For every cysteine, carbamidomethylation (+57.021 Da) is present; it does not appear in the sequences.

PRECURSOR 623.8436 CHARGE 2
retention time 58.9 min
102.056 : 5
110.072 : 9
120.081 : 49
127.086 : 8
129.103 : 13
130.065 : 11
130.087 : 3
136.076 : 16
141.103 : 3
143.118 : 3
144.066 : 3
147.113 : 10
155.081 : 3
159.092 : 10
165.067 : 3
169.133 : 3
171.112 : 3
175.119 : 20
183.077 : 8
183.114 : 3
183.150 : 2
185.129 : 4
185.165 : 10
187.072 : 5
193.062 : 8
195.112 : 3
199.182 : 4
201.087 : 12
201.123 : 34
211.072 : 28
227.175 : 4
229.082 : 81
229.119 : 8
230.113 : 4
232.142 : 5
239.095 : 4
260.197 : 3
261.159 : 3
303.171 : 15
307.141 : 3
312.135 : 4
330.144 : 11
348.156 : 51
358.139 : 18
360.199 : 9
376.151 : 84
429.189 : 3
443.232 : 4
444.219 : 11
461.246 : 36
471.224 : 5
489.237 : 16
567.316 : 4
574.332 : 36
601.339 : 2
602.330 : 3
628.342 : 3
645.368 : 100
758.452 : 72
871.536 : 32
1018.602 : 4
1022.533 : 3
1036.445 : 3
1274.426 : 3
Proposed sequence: [Acetyl]-EGFLLALTQGR
Confidence: 99%
PTMs: acetylation on the N-terminus
Monoisotopic mass: 1245.6717 Da
Backbone bonds with an ion: 9 of 10
Protein match: N-acetyl-D-glucosamine kinase (NAGK, Q9UJ70)
Precursor neutral mass: 1245.673 Da
Stretches of unproven order: E1-G2
Matched peaks: y6 at 645.368, b3 at 376.151, b2 at 229.082, y7 at 758.452, a3 at 348.156, F immonium at 120.081, y4 at 461.246, y5 at 574.332, y8 at 871.536, b2-H2O at 211.072, y1 at 175.119, b3-H2O at 358.139, b4 at 489.237, a2 at 201.087, y4-NH3 at 444.219, y3 at 360.199, y2 at 232.142, E immonium at 102.056, b4-H2O at 471.224, internal LL-CO at 199.182, y4-H2O at 443.232, internal LL at 227.175, internal LA at 185.129, internal TQ at 230.113, y9 at 1018.602, y6-NH3 at 628.342, internal FL at 261.159, a1 at 144.066

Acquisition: Species sampled: Homo sapiens. The sample: material: ejaculated spermatozoa. The sample was digested using trypsin. Fragmentation: HCD.